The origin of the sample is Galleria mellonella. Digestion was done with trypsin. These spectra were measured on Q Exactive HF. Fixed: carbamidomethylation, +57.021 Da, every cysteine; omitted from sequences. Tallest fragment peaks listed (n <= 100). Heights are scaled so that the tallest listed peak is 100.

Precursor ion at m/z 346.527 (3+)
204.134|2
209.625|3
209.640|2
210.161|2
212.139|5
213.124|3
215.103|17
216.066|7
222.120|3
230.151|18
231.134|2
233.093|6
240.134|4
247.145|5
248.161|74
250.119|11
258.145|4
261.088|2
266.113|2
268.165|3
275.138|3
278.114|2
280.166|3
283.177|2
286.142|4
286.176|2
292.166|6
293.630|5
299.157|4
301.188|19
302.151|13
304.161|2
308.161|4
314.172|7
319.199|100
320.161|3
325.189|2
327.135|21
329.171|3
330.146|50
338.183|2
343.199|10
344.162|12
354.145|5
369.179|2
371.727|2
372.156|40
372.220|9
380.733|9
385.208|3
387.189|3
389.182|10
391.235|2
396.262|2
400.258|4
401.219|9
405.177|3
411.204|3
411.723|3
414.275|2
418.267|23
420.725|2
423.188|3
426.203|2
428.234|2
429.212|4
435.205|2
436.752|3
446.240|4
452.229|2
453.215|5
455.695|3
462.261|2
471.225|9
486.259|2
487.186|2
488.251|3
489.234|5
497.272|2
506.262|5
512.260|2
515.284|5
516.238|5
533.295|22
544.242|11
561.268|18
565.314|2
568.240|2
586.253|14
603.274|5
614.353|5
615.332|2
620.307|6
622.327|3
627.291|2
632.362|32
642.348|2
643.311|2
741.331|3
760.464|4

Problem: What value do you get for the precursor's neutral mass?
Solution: That works out to 1036.559 Da: (m/z − 1.00728) × 3.

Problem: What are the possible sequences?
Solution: NYKVDVATK
Probability correct: 0.99

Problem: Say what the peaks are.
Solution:
209.64: y4^2
215.10: internal VD
230.15: y2-H2O
231.13: y2-NH3
248.16: y2
250.12: a2
258.15: y5-H2O^2
261.09: b2-NH3
278.11: b2
286.14: internal DVA
292.17: internal YK
301.19: y3-H2O
314.17: internal VDV
319.20: y3
343.20: internal KVD
371.73: y7-H2O^2
372.22: y7-NH3^2
380.73: y7^2
385.21: internal VDVA
387.19: internal DVAT
389.18: b3-NH3
391.24: internal YKV
400.26: y4-H2O
418.27: y4
462.26: y8^2
488.25: b4-NH3
506.26: internal YKVD
515.28: y5-H2O
533.30: y5
603.27: b5-NH3
614.35: y6-H2O
615.33: y6-NH3
620.31: b5
632.36: y6
760.46: y7